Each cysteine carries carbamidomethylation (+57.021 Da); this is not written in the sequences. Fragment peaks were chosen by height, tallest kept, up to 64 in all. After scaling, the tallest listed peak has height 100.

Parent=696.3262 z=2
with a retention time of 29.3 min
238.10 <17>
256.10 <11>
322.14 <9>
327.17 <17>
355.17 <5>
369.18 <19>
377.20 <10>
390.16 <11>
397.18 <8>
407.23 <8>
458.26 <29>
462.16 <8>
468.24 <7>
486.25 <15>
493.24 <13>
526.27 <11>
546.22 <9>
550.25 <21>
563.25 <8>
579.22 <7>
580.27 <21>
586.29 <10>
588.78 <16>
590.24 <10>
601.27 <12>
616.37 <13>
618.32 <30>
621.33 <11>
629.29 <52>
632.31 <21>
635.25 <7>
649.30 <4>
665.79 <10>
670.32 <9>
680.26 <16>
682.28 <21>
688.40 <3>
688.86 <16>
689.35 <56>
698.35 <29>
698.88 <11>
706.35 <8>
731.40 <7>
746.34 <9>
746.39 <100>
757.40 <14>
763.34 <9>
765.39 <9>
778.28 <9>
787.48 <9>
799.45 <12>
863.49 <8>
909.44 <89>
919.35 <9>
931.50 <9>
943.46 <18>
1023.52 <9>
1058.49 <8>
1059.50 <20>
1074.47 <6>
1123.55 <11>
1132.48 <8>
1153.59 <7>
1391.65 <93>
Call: FWDWKPQNDR
ID confidence: 0.90
PTMs: none; Intensity explained: 10%; Backbone bonds with an ion: 4 of 9; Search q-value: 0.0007; Measured neutral mass: 1390.638 Da; Residues the ladder does not order: F1-W2, P6-R10
Fragment ions:
y5 629.29
b4 635.25
y6 757.40
b5 763.34
y7 943.46
y8 1058.49

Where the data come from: The biological material was derived from Caulobacter vibrioides NA1000. Conditions of this sample: strain: NA1000; medium: PYE. The proteins underwent trypsin digestion. The mass spectrometer was timsTOF Pro.